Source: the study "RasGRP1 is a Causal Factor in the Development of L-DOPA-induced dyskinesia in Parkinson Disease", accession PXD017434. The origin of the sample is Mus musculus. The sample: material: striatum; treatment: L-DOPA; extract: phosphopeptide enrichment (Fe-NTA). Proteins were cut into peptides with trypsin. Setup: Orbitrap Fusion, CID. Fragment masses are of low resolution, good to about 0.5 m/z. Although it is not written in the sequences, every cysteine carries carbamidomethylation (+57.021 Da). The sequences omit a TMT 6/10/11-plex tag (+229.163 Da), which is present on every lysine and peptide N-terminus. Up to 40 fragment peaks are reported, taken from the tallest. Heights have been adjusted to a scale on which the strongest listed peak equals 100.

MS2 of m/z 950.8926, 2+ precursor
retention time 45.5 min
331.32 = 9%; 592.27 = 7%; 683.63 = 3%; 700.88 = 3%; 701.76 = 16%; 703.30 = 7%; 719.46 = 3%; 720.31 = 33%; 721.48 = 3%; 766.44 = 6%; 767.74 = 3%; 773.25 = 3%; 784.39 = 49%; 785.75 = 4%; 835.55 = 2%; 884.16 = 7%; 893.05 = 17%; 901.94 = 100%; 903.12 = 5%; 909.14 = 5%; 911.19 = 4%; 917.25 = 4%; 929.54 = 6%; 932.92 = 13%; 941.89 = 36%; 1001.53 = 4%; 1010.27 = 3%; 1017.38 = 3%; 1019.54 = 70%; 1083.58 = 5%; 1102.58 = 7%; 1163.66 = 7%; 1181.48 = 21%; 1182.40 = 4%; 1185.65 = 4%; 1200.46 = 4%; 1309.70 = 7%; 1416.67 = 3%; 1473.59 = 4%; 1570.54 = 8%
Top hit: TPGTDT[Phospho]PSDQPCCR
Probability correct: 98%
Modified residues: phosphorylation on T6; Formula: C69[13C]4H119N21[15N]O31PS2; Mass error: +0.6 ppm; Bond coverage: 8 of 13; Source protein: SH3-domain GRB2-like 3 (Sh3gl3, A0A0R4J0B8); Species: Mus musculus; Measured neutral mass: 1899.771 Da
Marked peaks: 331.32 is b_1, 592.27 is y_4, 683.63 is b_5-H2O, 701.76 is b_5, 703.30 is y_5-NH3, 720.31 is y_5, 721.48 is y_5 isotope, 784.39 is b_6-H3PO4, 835.55 is y_6, 901.94 is precursor-H3PO4²⁺, 941.89 is precursor-H2O²⁺, 1001.53 is y_8-H2O, 1019.54 is y_8, 1083.58 is b_9-H3PO4, 1102.58 is y_9-H3PO4, 1163.66 is b_9-H2O, 1181.48 is b_9, 1200.46 is y_9, 1309.70 is b_10, 1416.67 is y_11, 1473.59 is y_12, 1570.54 is y_13